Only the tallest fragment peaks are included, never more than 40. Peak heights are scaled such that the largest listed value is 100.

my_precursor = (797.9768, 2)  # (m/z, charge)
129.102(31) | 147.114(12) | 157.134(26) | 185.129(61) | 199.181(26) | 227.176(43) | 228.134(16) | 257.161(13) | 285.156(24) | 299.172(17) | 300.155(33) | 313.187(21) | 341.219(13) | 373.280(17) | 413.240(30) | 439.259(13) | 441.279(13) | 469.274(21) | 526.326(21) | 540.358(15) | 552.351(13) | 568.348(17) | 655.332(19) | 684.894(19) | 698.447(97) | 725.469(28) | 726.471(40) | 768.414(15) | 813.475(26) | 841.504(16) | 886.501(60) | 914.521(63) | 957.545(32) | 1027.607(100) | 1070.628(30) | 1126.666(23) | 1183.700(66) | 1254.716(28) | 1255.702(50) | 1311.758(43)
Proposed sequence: LAVGAGVLTDPEVLIK
Conf.: uncertain
Close rivals: LAVGAGVLTDPEVLLK [uncertain]
Leucine and isoleucine cannot be told apart here.
Precursor neutral mass: 1593.939 Da
Fragment matches (first sequence):
147.114  y1
373.280  y3
698.447  y6
813.475  y7
914.521  y8
1027.607  y9
1126.666  y10
1183.700  y11
1311.758  y13
185.129  b2
341.219  b4
469.274  b6
568.348  b7
129.102  y1-18
157.134  a2
199.181  internal LI-28
227.176  internal LI
228.134  internal AVG
285.156  internal VGAG
299.172  internal AVGA
439.259  internal PEVL

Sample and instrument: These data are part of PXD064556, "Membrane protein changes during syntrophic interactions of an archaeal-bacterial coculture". Organisms in this study: Nitratidesulfovibrio vulgaris str. Hildenborough and Methanococcus maripaludis S2. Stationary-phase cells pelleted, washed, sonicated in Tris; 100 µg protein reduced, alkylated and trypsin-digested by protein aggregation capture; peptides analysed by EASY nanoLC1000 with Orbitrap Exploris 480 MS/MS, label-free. The sample: treatment: monoculture; material: whole cells; medium: CCMA medium, anaerobic, 37 °C; time: stationary phase. The protease used was trypsin. Fragmentation by HCD; spectra measured on Orbitrap Exploris 480.